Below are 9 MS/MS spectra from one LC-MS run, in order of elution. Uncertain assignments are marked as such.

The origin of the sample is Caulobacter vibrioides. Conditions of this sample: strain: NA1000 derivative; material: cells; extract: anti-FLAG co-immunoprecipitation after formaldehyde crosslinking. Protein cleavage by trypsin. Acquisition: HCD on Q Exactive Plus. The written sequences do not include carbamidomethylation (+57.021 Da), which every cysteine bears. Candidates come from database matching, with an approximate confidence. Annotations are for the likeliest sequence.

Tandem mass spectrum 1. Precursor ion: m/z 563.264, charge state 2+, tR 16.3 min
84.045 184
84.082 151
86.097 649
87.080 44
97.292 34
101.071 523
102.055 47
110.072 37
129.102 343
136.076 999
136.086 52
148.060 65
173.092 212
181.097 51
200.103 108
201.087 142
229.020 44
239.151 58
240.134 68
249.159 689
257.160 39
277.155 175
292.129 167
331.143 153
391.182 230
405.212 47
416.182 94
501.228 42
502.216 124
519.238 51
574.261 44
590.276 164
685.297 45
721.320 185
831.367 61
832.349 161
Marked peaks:
mz,ion
148.060,y1
391.182,y3
519.238,y4
590.276,y5
721.320,y6
277.155,b2
405.212,b3
501.228,y4-H2O
502.216,y4-NH3
831.367,y7-H2O
832.349,y7-NH3
416.182,y7-H2O²⁺
249.159,a2
200.103,int AQ
257.160,int QK
292.129,int YQ
331.143,int QMA
84.045,E-H2O immonium
84.082,K-NH3 immonium
86.097,L/I immonium
101.071,Q immonium
102.055,E immonium
136.076,Y immonium
Hits: {"LYQMAQKDE": "99%"}
Formula: C48H76N12O17S
Calculated monoisotopic mass: 1124.5172 Da
Intensity explained: 81%
Protein match: Adenosylhomocysteinase (ahcY, Q9ABH0)
Measured neutral mass: 1124.513 Da

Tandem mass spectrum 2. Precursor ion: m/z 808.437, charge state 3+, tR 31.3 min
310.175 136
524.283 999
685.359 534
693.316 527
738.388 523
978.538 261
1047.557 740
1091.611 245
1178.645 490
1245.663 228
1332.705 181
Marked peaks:
mz,ion
738.388,y7
1047.557,y10
524.283,y10²⁺
1245.663,y12
1332.705,y13
685.359,b6
978.538,b9
1091.611,b10
1178.645,b11
310.175,int P(ox)PV
Hits: {"RVEQTAPPVISPTP(ox)PVPSNPPAR": "20%", "RVEQTAPPVISPTPP(ox)VPSNPPAR": "20%"}
The doubt is over which residue is modified.
Measured neutral mass: 2422.289 Da

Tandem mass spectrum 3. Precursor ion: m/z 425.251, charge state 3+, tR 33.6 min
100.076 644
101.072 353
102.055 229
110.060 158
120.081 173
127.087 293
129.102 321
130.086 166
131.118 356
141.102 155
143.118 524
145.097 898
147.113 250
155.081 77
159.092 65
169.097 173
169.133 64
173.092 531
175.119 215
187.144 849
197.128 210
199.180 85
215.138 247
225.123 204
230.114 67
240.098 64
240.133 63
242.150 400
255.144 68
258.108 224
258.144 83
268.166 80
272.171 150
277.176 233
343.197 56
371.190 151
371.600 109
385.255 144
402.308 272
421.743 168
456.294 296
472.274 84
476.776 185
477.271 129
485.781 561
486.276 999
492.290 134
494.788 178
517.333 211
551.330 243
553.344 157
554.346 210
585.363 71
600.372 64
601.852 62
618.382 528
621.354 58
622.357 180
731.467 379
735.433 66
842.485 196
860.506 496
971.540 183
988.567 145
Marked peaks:
mz,ion
147.113,y1
402.308,y3
517.333,y4
618.382,y5
731.467,y6
860.506,y7
988.567,y8
494.788,y8²⁺
551.330,y9²⁺
601.852,y10²⁺
173.092,b2
129.102,y1-H2O
130.086,y1-NH3
600.372,y5-H2O
971.540,y8-NH3
485.781,y8-H2O²⁺
486.276,y8-NH3²⁺
155.081,b2-H2O
268.166,b3-H2O
145.097,a2
187.144,int TI-CO
197.128,int TI-H2O
215.138,int TI
230.114,int QE-CO
240.098,int QE-H2O
242.150,int IQ
258.108,int QE
258.144,int DK(me)
343.197,int TIQ
371.190,int IQE
472.274,int LTDK(me)
101.072,Q immonium
102.055,E immonium
Hits: {"ATIQELTDK(me)IK": "85%"}
Formula: C56H100N14O19
Calculated monoisotopic mass: 1272.7289 Da
Intensity explained: 63%
Protein match: Nonspecific lipid-transfer protein (CCNA_02337, A0A0H3CBU0)
Measured neutral mass: 1272.731 Da

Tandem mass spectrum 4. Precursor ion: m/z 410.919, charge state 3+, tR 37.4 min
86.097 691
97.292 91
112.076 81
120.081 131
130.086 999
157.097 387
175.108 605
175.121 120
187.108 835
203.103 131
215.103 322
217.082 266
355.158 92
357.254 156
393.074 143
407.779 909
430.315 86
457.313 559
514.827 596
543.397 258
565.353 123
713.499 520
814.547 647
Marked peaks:
mz,ion
175.121,y1
430.315,y3
543.397,y4
713.499,y6
357.254,y6²⁺
814.547,y7
407.779,y7²⁺
457.313,y8²⁺
514.827,y9²⁺
565.353,y10²⁺
203.103,b2
175.108,a2
187.108,int DV-CO
215.103,int DV
217.082,int TD
86.097,L/I immonium
Hits: {"TTDVTGIIK(me)LR": "85%"}
Formula: C54H99N15O17
Calculated monoisotopic mass: 1229.7343 Da
Intensity explained: 78%
Protein match: Elongation factor Tu (tufA, Q99QM0)
Measured neutral mass: 1229.735 Da

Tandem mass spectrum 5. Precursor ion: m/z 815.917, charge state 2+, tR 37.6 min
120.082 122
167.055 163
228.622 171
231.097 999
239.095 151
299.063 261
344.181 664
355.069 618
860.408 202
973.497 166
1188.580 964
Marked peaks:
mz,ion
860.408,y7
973.497,y8
1188.580,y10
231.097,b2
344.181,b3
Hits: {"TELVSQLQEGEIRE": "90%"}
Formula: C68H115N19O27
Calculated monoisotopic mass: 1629.8210 Da
Intensity explained: 67%
Protein match: 30S ribosomal protein S1 (CCNA_03702, A0A0H3CCW5)
Measured neutral mass: 1629.819 Da

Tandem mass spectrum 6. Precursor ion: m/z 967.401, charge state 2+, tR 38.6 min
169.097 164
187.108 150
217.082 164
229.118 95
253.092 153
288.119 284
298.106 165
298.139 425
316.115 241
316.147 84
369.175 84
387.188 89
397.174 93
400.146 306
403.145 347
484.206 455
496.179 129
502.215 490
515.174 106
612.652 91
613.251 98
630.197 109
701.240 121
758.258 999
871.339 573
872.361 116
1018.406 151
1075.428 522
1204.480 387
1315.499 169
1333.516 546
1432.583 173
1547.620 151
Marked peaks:
mz,ion
400.146,y3
515.174,y4
630.197,y5
701.240,y6
758.258,y7
871.339,y8
1018.406,y9
1075.428,y10
1204.480,y11
1333.516,y12
1432.583,y13
1547.620,y14
187.108,b2
316.147,b3
387.188,b4
502.215,b5
1315.499,y12-H2O
169.097,b2-H2O
298.139,b3-H2O
369.175,b4-H2O
484.206,b5-H2O
217.082,int SE
229.118,int VE
253.092,int DH
288.119,int SEA
316.115,int EAD
403.145,int SEAD
Hits: {"VSEADVEEGFIGADDHDE": "99%"}
Formula: C80H116N20O36
Calculated monoisotopic mass: 1932.7861 Da
Intensity explained: 92%
Protein match: Translation initiation factor IF-2 (infB, Q9AC25)
Measured neutral mass: 1932.787 Da

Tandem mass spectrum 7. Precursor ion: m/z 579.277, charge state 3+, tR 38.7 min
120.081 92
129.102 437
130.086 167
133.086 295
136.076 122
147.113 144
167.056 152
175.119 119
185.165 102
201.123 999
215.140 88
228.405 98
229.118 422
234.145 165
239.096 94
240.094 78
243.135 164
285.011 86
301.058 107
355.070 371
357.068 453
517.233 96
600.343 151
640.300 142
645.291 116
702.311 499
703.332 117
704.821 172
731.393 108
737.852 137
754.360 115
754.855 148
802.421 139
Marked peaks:
mz,ion
147.113,y1
234.145,y2
640.300,y12²⁺
704.821,y13²⁺
754.360,y14²⁺
229.118,b2
129.102,y1-H2O
130.086,y1-NH3
201.123,a2
754.855,y14²⁺ 13C
Hits: {"DLVEGAPQNVVENVSK, carrying a calcium ion in place of two protons (+37.947 Da) at an undetermined site": "40%"}
Measured neutral mass: 1734.809 Da

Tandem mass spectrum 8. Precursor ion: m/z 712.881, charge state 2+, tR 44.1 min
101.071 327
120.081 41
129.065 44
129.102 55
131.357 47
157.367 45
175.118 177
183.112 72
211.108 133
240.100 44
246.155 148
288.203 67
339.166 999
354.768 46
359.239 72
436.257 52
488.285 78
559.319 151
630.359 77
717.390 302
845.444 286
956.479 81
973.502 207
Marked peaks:
mz,ion
175.118,y1
246.155,y2
359.239,y3
488.285,y4
559.319,y5
101.071,a1
120.081,F immonium
Hits: {"QKYVEAFAELAR": "90%"}
Formula: C65H101N17O19
Calculated monoisotopic mass: 1423.7460 Da
Intensity explained: 28%
Protein match: Protein QmcA (CCNA_03485, A0A0H3CDE5)
Measured neutral mass: 1423.747 Da

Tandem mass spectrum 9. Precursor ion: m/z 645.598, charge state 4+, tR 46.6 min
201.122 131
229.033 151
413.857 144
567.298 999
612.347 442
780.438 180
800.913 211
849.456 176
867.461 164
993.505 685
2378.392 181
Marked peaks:
mz,ion
567.298,y5
993.505,y9
612.347,b6
780.438,b8
867.461,b9
849.456,b9-H2O
201.122,int SL
Hits: {"AVGRVEPASLDQLLHPTIDPSAHR": "60%"}
Measured neutral mass: 2578.363 Da